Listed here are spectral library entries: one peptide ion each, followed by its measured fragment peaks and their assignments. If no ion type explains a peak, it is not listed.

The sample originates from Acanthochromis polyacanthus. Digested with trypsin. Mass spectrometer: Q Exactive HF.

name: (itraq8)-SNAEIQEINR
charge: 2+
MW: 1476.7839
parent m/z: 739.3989
             Peak m/z    Relative intensity            Annotation
-----------------------------------------------------------------
               112.09                    17            imm. R-NH3
               175.12                   100                  y(1)
               272.14                    19              y(2)-NH3
               305.21                    34             whole tag
               392.24                    31                  b(1)
               402.25                    24                  y(3)
               506.28                    16                  b(2)
               577.32                    14                  b(3)
               659.35                    21                  y(5)
               706.37                    33                  b(4)
               772.44                    21                  y(6)
               901.46                    16                  y(7)
               972.51                    20                  y(8)
              1076.54                    14                  b(7)
              1086.55                    27                  y(9)
              1172.61                    44              b(8)-NH3
Posterior probability: 99%

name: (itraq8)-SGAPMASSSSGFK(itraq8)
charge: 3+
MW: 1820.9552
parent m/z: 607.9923
             Peak m/z    Relative intensity            Annotation
-----------------------------------------------------------------
               300.14                     8          internal APM
               305.21                    30             whole tag
               392.24                     9                  b(1)
               449.27                    11                  b(2)
               451.32                    69                  y(1)
               492.31                    13                  a(3)
               520.30                   100                  b(3)
               598.39                    18                  y(2)
               655.41                    25                  y(3)
               720.40                     7                  a(5)
               742.44                    17                  y(4)
               748.39                    51                  b(5)
               819.43                    19                  b(6)
               829.48                     8                  y(5)
               888.45                     8              b(7)-H2O
Posterior probability: 99%

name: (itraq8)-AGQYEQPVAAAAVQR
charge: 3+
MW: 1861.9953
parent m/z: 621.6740
             Peak m/z    Relative intensity            Annotation
-----------------------------------------------------------------
               101.07                    35                imm. Q
               102.05                    44                imm. E
               112.09                     8            imm. R-NH3
               136.08                   100                imm. Y
               175.12                    70                  y(1)
               268.17                    18          internal PVA
               305.21                    25             whole tag
               376.24                    43                  b(1)
               433.27                    10                  b(2)
               473.28                    20                  y(4)
               544.32                    24                  y(5)
               561.32                    79                  b(3)
               615.36                    35                  y(6)
               686.40                    64                  y(7)
               724.39                    25                  b(4)
               853.43                    29                  b(5)
               882.51                    60                  y(9)
               981.48                    37                  b(6)
Posterior probability: 99%

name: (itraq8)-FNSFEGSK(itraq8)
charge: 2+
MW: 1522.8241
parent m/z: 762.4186
             Peak m/z    Relative intensity            Annotation
-----------------------------------------------------------------
               305.21                    79             whole tag
               424.28                    33                  a(1)
               451.32                   100                  y(1)
               452.28                    87                  b(1)
               538.34                    21                  y(2)
               566.32                    45                  b(2)
               595.37                    55                  y(3)
               625.36                    15                  a(3)
               635.34                    16              b(3)-H2O
               653.36                    30                  b(3)
               724.41                    20                  y(4)
               772.43                    15                  a(4)
               800.42                    25                  b(4)
               871.48                    18                  y(5)
               929.47                    44                  b(5)
               958.51                    21                  y(6)
              1055.52                    21              b(7)-H2O
              1072.55                    32                  y(7)
              1073.53                    29                  b(7)
Posterior probability: 99%

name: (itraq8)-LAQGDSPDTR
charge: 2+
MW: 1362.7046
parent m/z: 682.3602
             Peak m/z    Relative intensity            Annotation
-----------------------------------------------------------------
               112.09                     4            imm. R-NH3
               158.09                     4              y(1)-NH3
               175.12                    31                  y(1)
               259.14                     5              y(2)-NH3
               276.17                   100                  y(2)
               305.21                    12             whole tag
               390.30                     5                  a(1)
               418.30                    25                  b(1)
               471.22                     3              y(4)-NH3
               489.33                    10                  b(2)
               575.28                    25                  y(5)
               617.39                     3                  b(3)
               747.33                     4                  y(7)
               789.44                    10                  b(5)
               875.38                     4                  y(8)
               876.46                     3                  b(6)
               946.43                    18                  y(9)
              1088.55                    10                  b(8)
Posterior probability: 99%